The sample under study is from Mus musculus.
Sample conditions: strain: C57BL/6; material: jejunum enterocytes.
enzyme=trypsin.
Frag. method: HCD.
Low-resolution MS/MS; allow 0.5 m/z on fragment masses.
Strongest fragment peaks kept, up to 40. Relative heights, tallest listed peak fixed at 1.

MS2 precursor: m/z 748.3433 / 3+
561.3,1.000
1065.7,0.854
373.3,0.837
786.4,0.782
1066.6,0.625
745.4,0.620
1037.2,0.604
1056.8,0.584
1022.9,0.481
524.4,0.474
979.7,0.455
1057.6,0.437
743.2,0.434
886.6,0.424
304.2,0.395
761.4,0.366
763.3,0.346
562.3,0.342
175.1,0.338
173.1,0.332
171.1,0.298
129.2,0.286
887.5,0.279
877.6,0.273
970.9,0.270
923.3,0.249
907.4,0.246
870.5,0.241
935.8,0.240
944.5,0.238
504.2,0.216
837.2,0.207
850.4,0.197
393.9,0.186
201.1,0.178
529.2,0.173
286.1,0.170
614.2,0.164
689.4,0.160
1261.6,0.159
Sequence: IGDSVVRNSFMNGSW[Dioxidation]GAEER
Chance of being right: 0.85
Other possibilities: something unlisted, probability 0.15
PTMs: dioxidation on W15
Calculated mass: 2242.0073 Da
Explained intensity: 49%
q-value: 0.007
Taxon: Mus musculus
Observed mass: 2242.008 Da
Order not fixed by the main ion series: R7-N12, S14-W15, A17-E18
Peak annotations:
561.3,1.000 "y5"
1065.7,0.854 "y19(2+)"
373.3,0.837 "b4"
786.4,0.782 "unassigned"
1066.6,0.625 "unassigned"
745.4,0.620 "unassigned"
1037.2,0.604 "y18(2+)"
1056.8,0.584 "unassigned"
1022.9,0.481 "unassigned"
524.4,0.474 "unassigned"
979.7,0.455 "y17(2+)"
1057.6,0.437 "unassigned"
743.2,0.434 "unassigned"
886.6,0.424 "y15(2+)"
304.2,0.395 "y2"
761.4,0.366 "y6-18"
763.3,0.346 "unassigned"
562.3,0.342 "y5 13C"
175.1,0.338 "y1"
173.1,0.332 "unassigned"
171.1,0.298 "b2"
129.2,0.286 "unassigned"
887.5,0.279 "unassigned"
877.6,0.273 "unassigned"
970.9,0.270 "unassigned"
923.3,0.249 "y8"
907.4,0.246 "unassigned"
870.5,0.241 "b16(2+)"
935.8,0.240 "y16(2+)"
944.5,0.238 "unassigned"
504.2,0.216 "y4"
837.2,0.207 "y14(2+)"
850.4,0.197 "unassigned"
393.9,0.186 "unassigned"
201.1,0.178 "unassigned"
529.2,0.173 "unassigned"
286.1,0.170 "b3"
614.2,0.164 "unassigned"
689.4,0.160 "b13(2+)"
1261.6,0.159 "unassigned"